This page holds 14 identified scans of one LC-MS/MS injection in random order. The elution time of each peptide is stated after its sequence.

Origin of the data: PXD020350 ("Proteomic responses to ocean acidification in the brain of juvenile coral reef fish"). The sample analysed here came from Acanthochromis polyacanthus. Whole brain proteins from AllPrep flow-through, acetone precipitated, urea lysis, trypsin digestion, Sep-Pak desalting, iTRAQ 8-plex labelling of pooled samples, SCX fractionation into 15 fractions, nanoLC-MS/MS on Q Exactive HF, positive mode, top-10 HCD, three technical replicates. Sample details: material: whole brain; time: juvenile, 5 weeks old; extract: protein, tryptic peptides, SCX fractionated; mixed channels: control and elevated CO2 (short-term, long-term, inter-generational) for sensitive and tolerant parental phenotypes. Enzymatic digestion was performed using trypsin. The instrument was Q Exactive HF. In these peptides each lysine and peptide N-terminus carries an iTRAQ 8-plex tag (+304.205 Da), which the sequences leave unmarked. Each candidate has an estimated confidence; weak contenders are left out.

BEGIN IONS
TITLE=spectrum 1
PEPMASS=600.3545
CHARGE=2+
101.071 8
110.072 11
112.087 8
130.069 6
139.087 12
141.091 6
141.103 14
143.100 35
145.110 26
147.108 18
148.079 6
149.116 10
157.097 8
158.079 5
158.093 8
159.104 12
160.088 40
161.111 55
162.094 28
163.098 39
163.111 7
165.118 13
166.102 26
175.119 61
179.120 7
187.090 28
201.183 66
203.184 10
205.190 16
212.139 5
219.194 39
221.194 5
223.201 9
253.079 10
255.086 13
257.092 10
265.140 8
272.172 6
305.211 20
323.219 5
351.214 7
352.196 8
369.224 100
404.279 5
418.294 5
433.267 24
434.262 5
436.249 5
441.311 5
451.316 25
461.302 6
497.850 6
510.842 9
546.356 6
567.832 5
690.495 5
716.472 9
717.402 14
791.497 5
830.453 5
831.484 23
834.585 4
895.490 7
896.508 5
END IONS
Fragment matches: 369.22 y3, 175.12 y1, 433.27 b1, 831.48 b5, 305.21 intact tag, 352.20 y3-NH3, 112.09 Imm-R-NH3, 158.09 y1-NH3, 101.07 Imm-Q, 351.21 y3-H2O, 546.36 b2, 272.17 y2
Sequences that fit:
1) QIGIDPPR: high
Retention time: 17.7 min

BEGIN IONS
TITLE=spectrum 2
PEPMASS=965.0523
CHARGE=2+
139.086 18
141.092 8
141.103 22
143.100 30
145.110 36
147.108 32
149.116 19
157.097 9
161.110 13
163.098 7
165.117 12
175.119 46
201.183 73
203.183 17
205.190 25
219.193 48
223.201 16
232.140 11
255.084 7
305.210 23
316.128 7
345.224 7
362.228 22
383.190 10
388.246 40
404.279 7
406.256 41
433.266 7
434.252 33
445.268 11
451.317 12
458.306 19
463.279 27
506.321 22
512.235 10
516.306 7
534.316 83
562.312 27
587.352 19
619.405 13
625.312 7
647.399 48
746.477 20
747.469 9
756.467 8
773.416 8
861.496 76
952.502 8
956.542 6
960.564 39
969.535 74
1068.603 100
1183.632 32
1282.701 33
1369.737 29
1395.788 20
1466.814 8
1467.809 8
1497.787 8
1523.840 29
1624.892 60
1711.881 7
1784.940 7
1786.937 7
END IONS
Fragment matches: 1068.60 y10, 534.32 b3, 861.50 b6, 969.54 y9, 647.40 b4, 175.12 y1, 406.26 b1, 960.56 b7, 1282.70 y12, 1183.63 y11, 1523.84 y15, 463.28 b2, 305.21 intact tag, 506.32 a3, 1395.79 y13, 746.48 b5, 587.35 y5, 458.31 y4, 619.41 a4, 445.27 b2-H2O, 232.14 y2, 383.19 PVGE internal, 512.24 PVGEE internal, 157.10 VG internal, 773.42 y7, 1467.81 y14 13C, 1466.81 y14, 952.50 y9-NH3, 345.22 y3, 516.31 b3-H2O, 956.54 prec-NH3(2+)
Sequences that fit:
1) TGAIVDVPVGEELLGR: high
Retention time: 34.9 min

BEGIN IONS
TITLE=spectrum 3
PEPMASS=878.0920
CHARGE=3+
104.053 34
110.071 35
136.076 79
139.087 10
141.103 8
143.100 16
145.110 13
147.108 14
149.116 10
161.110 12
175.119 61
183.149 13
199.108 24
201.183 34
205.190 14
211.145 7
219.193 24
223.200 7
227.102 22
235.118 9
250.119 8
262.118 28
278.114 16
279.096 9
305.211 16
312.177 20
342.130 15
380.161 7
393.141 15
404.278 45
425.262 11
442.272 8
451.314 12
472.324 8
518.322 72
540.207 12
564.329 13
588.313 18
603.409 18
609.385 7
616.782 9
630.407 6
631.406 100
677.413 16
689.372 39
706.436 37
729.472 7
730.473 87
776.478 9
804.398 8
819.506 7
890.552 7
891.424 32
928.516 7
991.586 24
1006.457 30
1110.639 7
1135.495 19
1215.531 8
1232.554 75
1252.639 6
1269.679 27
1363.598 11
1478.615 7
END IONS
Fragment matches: 631.41 b3, 730.47 b4, 136.08 Imm-Y, 1232.55 y10, 518.32 b2, 175.12 y1, 404.28 b1, 689.37 y5, 110.07 Imm-H, 104.05 Imm-M, 891.42 y7, 1006.46 y8, 262.12 FN internal, 1269.68 b8, 199.11 PE-CO internal, 991.59 b6, 227.10 PE internal, 312.18 y2, 1135.50 y9, 603.41 a3, 305.21 intact tag, 278.11 NY internal, 342.13 PED internal, 393.14 NYD internal, 540.21 FNYD internal, 1363.60 y11, 425.26 y3, 279.10 YD internal, 616.78 y10(2+), 250.12 NY-CO internal, 1215.53 y10-NH3, 804.40 y6, 1478.62 y12, 1252.64 b8-NH3
Sequences that fit:
1) VNIVFNYDMPEDSDTYLHR: high
Retention time: 32.9 min

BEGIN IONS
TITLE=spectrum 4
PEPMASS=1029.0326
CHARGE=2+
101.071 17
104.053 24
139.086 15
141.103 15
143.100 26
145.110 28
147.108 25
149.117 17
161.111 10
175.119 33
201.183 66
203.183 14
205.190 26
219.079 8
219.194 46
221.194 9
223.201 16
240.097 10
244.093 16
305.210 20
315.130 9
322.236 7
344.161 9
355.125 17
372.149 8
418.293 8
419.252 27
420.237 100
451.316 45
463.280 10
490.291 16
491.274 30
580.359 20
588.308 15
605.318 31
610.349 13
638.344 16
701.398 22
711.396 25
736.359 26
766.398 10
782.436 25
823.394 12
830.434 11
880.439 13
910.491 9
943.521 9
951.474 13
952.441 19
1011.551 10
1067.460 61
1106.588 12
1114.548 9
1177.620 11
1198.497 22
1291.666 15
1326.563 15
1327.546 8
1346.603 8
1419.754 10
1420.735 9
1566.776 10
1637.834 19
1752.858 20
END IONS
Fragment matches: 420.24 b1, 175.12 y1, 491.27 b2, 701.40 y7, 305.21 intact tag, 1637.83 y15, 101.07 Imm-Q, 638.34 b3, 588.31 y6, 1291.67 y12, 880.44 b5, 610.35 a3, 951.47 b6, 1106.59 y10, 1177.62 y11, 830.43 y8, 1566.78 y14, 766.40 b4, 463.28 a2, 1114.55 b7, 943.52 y9, 344.16 y3-NH3
Sequences that fit:
1) DAFQNAYLELGGLGER: high
Retention time: 35.1 min

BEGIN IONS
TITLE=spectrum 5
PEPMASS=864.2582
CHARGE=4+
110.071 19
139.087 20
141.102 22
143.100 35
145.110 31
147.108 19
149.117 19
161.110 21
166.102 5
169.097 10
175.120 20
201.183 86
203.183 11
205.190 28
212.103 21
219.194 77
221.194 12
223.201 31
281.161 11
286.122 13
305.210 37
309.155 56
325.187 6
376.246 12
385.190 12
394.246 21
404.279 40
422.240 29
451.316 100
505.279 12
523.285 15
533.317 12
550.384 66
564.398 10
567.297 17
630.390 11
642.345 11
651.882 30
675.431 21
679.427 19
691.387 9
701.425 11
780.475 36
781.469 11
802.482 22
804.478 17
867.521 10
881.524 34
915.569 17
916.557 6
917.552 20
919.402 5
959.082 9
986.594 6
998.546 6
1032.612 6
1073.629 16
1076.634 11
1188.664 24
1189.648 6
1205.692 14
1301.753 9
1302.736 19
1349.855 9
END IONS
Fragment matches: 451.32 y1, 550.38 y2, 309.16 PPN internal, 404.28 b1, 305.21 intact tag, 780.48 y4, 881.52 y5, 651.88 y9(2+), 422.24 PPNL internal, 1188.66 y8-NH3, 675.43 b7(2+), 917.55 b6, 1302.74 y9, 679.43 y3, 804.48 b5, 523.29 PPNLT internal, 1205.69 y8, 286.12 PGM internal, 533.32 b2, 385.19 PGMV internal, 1076.63 b15(2+), 867.52 b11(2+), 691.39 b4, 959.08 b13-NH3(2+), 1349.86 b7, 325.19 PNL internal, 1032.61 b14-NH3(2+)
Sequences that fit:
1) VETGILKPGMVVTFAPPNLTTEVK: high
Retention time: 35.5 min

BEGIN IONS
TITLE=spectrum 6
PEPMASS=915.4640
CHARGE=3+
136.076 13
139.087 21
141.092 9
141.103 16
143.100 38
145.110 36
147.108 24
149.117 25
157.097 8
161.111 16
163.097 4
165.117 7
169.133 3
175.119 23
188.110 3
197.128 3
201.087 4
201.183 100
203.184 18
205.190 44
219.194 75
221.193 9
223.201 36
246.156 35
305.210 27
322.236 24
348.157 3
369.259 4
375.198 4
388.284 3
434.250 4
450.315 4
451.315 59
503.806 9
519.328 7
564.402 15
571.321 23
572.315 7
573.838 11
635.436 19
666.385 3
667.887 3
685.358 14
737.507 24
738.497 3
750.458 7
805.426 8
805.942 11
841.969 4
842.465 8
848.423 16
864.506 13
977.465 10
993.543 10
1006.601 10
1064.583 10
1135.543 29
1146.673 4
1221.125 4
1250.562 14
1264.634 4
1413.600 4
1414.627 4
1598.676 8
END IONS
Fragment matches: 246.16 y2, 1135.54 y10, 305.21 intact tag, 737.51 b1, 175.12 y1, 571.32 y5, 848.42 y7, 1250.56 y11, 685.36 y6, 136.08 Imm-Y, 573.84 b4(2+), 977.47 y8, 805.43 b8(2+), 369.26 b1(2+), 1146.67 b4, 375.20 y3, 666.39 b6(2+)
Sequences that fit:
1) KFFDANYDGTEYNPVEAR: high
Probable second peptide in the scan: KGPDGLSAFEAAENDAIK, 3+, precursor 915.84. Ions: 451.32 y1, 564.40 y2, 635.44 y3, 864.51 y5, 993.54 y6, 1064.58 y7
Retention time: 26.0 min

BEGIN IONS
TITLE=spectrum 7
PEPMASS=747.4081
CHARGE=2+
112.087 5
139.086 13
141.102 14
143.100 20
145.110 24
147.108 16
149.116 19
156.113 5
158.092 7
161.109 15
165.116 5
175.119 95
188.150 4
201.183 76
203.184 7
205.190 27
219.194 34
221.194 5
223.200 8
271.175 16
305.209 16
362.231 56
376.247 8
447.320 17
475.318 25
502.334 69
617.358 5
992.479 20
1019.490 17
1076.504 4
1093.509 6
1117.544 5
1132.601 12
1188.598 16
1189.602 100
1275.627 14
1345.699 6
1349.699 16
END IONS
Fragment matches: 175.12 y1, 502.33 y4, 362.23 b1, 475.32 b2, 992.48 b7, 1019.49 y9, 447.32 a2, 1188.60 b9-H2O, 271.18 y2-NH3, 1132.60 y10, 158.09 y1-NH3, 617.36 y5, 112.09 Imm-R-NH3
Sequences that fit:
1) GLGTDEDTLIR: high
Retention time: 22.6 min

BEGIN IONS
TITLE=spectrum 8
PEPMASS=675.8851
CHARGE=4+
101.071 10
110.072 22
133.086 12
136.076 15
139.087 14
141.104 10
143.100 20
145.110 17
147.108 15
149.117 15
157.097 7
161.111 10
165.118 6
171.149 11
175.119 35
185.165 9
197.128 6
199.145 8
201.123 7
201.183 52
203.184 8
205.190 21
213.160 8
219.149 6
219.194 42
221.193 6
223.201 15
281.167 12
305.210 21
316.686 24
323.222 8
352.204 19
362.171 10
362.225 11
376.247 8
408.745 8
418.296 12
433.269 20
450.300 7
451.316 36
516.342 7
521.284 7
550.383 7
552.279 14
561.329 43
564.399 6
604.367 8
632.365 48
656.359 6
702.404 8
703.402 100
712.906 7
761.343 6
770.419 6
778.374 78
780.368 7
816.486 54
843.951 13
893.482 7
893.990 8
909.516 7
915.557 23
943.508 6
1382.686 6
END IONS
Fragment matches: 703.40 b5, 778.37 y6, 816.49 b6, 632.37 b4, 561.33 b3, 175.12 y1, 915.56 b7, 305.21 intact tag, 433.27 b2, 552.28 y4, 843.95 y11(2+), 171.15 VV-CO internal, 362.17 VFD internal, 101.07 Imm-Q, 185.17 IV-CO internal, 199.15 VV internal, 893.99 y12(2+) 13C, 604.37 a4, 213.16 IV internal, 712.91 y9(2+), 893.48 y12(2+), 770.42 y10(2+), 656.36 y8(2+), 761.34 y6-NH3
Sequences that fit:
1) GAQAAIVVFDITKPETFER: high
Retention time: 33.6 min

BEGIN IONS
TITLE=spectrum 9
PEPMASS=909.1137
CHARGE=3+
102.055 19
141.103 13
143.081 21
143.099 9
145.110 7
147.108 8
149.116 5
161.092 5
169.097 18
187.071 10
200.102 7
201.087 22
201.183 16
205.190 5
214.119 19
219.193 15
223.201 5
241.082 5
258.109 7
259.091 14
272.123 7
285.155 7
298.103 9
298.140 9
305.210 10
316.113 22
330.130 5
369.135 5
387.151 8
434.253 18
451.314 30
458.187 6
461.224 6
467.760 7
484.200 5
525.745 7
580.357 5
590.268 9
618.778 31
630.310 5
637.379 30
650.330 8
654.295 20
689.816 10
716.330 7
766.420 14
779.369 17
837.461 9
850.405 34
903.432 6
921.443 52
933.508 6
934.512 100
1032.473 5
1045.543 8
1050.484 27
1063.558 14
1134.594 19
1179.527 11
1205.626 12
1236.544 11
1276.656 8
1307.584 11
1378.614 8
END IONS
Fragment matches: 934.51 y6, 921.44 b6, 850.41 b5, 451.31 y1, 637.38 y3, 1050.48 b7, 201.09 EA internal, 316.11 EEG internal, 143.08 AA internal, 102.06 Imm-E, 1134.59 y8, 214.12 AAA internal, 434.25 b1, 169.10 PA internal, 779.37 b4, 766.42 y4, 1063.56 y7, 259.09 EE internal, 141.10 PA-CO internal, 1205.63 y9, 1179.53 b8, 1236.54 b9, 1307.58 b10, 187.07 EG internal, 305.21 intact tag, 298.10 EEG-H2O internal, 298.14 AEP internal, 837.46 y5, 387.15 AEEG internal, 1276.66 y10, 1045.54 y7-H2O, 1378.61 b11, 650.33 b3, 272.12 EAA internal, 467.76 y6(2+), 285.16 AAAA internal, 258.11 EGA internal, 200.10 GAA internal, 903.43 prec-NH3(3+), 1032.47 b7-H2O, 330.13 EEA internal, 484.20 PAEGE internal, 580.36 y2, 241.08 EE-H2O internal
Sequences that fit:
1) ESEEAAEEGAAAAAAEPAEGEK: high
Retention time: 21.4 min

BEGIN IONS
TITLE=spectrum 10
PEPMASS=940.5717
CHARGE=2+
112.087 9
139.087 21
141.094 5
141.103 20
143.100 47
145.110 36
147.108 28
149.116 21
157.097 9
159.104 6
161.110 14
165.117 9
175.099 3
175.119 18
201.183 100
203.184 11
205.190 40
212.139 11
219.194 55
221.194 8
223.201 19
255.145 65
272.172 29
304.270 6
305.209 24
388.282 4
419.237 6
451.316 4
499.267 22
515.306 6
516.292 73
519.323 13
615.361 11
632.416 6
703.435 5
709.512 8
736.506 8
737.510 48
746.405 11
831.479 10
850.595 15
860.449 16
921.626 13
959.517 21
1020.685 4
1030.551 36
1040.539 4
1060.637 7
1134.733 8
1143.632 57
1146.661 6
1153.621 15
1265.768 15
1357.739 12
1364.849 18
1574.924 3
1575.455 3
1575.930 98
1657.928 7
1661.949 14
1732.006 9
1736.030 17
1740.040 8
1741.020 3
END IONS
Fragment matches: 516.29 y4, 255.15 y2-NH3, 1143.63 y10, 737.51 b1, 1030.55 y9, 272.17 y2, 305.21 intact tag, 499.27 y4-NH3, 959.52 y8, 175.12 y1, 1364.85 b7, 860.45 y7, 850.60 b2, 1265.77 b6, 921.63 b3, 615.36 y5, 746.41 y6, 112.09 Imm-R-NH3, 1134.73 b5, 709.51 a1, 419.24 y3, 1020.69 b4
Sequences that fit:
1) KLAVNMVPFPR: high
Retention time: 26.4 min

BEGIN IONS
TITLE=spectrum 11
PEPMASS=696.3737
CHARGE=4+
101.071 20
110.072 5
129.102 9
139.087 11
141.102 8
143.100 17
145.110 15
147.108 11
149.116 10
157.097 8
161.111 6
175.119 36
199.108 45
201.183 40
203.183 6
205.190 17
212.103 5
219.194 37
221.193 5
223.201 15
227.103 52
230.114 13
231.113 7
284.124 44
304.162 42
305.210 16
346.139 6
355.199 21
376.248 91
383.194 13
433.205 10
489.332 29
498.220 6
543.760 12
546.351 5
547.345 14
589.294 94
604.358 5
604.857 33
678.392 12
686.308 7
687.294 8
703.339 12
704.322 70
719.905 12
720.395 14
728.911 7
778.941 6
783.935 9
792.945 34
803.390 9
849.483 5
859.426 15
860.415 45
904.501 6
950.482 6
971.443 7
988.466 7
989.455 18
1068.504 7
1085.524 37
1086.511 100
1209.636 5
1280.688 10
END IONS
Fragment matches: 589.29 y5, 376.25 b1, 227.10 PE internal, 199.11 PE-CO internal, 284.12 PEG internal, 304.16 y2, 1085.52 y10, 175.12 y1, 792.95 b9(2+), 604.86 b6(2+), 489.33 b2, 101.07 Imm-Q, 305.21 intact tag, 859.43 y8, 720.40 b8-NH3(2+), 547.35 b5(2+), 230.11 TQ internal, 383.19 PEGV internal, 703.34 y6, 678.39 b7(2+), 719.91 b8-H2O(2+), 433.21 y3, 783.94 b9-H2O(2+), 129.10 GV-CO internal, 157.10 GV internal, 728.91 b8(2+), 1068.50 y10-NH3, 686.31 y6-NH3, 988.47 y9, 971.44 y9-NH3, 849.48 b10(2+), 546.35 b3, 212.10 TQ-H2O internal
Sequences that fit:
1) AIGKDDFTQIPEGVNGVEER: high
Retention time: 26.1 min

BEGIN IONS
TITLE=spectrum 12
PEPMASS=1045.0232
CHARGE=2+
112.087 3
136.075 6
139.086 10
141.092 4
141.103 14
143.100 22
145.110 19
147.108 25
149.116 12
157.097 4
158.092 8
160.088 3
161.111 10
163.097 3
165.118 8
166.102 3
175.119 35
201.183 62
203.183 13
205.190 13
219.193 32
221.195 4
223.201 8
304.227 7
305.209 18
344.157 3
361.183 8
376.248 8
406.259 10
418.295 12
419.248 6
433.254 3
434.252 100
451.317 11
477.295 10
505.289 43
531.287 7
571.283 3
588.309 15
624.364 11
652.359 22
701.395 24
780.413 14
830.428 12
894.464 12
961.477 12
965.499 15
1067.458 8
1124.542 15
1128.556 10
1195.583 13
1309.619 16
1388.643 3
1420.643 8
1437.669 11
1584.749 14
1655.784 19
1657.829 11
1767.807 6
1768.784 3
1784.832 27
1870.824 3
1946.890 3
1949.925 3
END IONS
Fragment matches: 434.25 b1, 505.29 b2, 175.12 y1, 701.40 y7, 652.36 b3, 1655.78 y15, 1309.62 y12, 588.31 y6, 1124.54 y10, 965.50 b6, 780.41 b4, 1584.75 y14, 1195.58 y11, 894.46 b5, 830.43 y8, 961.48 y9, 624.36 a3, 1437.67 y13, 1128.56 b7, 406.26 a1, 477.30 a2, 361.18 y3, 158.09 y1-NH3, 1420.64 y13-NH3, 531.29 y5, 136.08 Imm-Y, 571.28 y6-NH3, 1388.64 b9, 112.09 Imm-R-NH3, 344.16 y3-NH3
Sequences that fit:
1) EAFQNAYMELGGLGER: high
Retention time: 33.6 min

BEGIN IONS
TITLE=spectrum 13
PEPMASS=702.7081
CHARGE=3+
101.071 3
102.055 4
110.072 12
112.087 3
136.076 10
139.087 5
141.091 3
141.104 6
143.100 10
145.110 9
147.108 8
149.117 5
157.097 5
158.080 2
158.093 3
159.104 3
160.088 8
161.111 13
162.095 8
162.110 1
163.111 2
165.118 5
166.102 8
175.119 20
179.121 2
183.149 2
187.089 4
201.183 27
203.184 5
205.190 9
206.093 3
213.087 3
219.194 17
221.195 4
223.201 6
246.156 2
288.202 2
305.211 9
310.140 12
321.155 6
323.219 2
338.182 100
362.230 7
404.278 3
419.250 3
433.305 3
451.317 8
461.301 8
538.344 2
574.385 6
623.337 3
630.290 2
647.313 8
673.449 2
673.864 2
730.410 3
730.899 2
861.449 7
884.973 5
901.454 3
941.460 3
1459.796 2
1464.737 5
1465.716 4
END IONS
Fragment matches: 338.18 y2, 175.12 y1, 310.14 PPD internal, 136.08 Imm-Y, 305.21 intact tag, 647.31 y5, 461.30 b2, 861.45 y7, 362.23 b1, 574.39 b3, 321.16 y2-NH3, 884.97 b14(2+), 157.10 VG internal, 102.06 Imm-E, 158.09 y1-NH3, 433.31 a2, 623.34 b9(2+), 112.09 Imm-R-NH3, 730.41 b11(2+), 213.09 PD internal, 673.45 b4, 1459.80 b11, 630.29 y5-NH3, 673.86 b10(2+)
Sequences that fit:
1) GVLVGERDDTLPPDYR: high
Retention time: 22.6 min

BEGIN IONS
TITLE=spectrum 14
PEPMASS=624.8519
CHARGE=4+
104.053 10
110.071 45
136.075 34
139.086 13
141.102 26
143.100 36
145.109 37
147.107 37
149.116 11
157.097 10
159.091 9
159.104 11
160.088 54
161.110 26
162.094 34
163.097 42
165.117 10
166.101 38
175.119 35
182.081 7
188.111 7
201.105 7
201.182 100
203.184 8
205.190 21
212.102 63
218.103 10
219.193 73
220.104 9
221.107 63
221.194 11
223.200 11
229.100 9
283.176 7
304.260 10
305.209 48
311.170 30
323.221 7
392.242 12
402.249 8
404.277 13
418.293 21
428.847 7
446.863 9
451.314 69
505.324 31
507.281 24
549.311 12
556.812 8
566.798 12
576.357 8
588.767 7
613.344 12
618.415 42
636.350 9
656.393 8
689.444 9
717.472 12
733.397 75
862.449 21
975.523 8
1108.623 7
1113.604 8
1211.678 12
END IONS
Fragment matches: 733.40 y7, 305.21 intact tag, 110.07 Imm-H, 175.12 y1, 507.28 b6(2+), 862.45 y8, 1211.68 b8, 549.31 y5, 636.35 y6, 975.52 y9, 656.39 b3, 556.81 b7(2+), 402.25 y4
Sequences that fit:
1) TLHVEEVVPNVIEPSFGIGR: high
Retention time: 34.0 min